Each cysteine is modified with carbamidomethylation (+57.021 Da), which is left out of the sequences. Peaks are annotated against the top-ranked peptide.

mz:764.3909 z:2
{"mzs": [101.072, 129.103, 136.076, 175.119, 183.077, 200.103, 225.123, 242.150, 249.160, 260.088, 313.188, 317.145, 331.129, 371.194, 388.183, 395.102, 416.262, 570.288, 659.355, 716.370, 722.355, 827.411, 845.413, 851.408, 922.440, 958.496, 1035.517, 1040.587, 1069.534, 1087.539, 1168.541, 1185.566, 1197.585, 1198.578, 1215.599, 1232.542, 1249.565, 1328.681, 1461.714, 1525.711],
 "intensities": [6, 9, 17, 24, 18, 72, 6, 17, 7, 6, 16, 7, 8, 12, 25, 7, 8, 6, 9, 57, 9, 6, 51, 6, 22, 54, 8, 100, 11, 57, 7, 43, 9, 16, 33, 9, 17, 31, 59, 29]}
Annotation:
y1 +R	175.119
y3 +QL	416.262
y5 +NE	659.355
y6 +G	716.370
y7 +E	845.413
y8 +L	958.496
y9 +E	1087.539
y10 +Q	1215.599
y11 +L	1328.681
b2 +AQ	200.103
b3 +L	313.188
b5 +QE	570.288
y9-18	1069.534
y10-18	1197.585
y10-17	1198.578
b2-17	183.077
int. QL	242.150
int. LQE	371.194
imm(Q)	101.072
Sequence: AQLQELEGNEQLR
ID confidence: 99%
Elemental formula: C63H106N20O24
Theoretical neutral mass: 1526.7689 Da
Precursor mass error: -1.1 ppm
Intensity explained: 55%
Bond coverage: 9 of 12
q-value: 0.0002
Source protein: C3H1-type domain-containing protein (Tb09.211.1130, Q38E42)
Residues: 120-132
Protein's organism: Trypanosoma brucei
Observed mass: 1526.767 Da
Order not shown by the fragments: A1-Q2, N9-E10, Q11-L12

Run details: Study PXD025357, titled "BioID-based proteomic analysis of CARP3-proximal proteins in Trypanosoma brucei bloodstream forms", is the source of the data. The sample analysed here came from Trypanosoma brucei. Experimental condition: material: cells; time: bloodstream form. The protein sample was treated with trypsin for digestion. The data come from Q Exactive. Peaks come from MaxQuant's processed lists, in which most multiply charged fragments are given as 1+.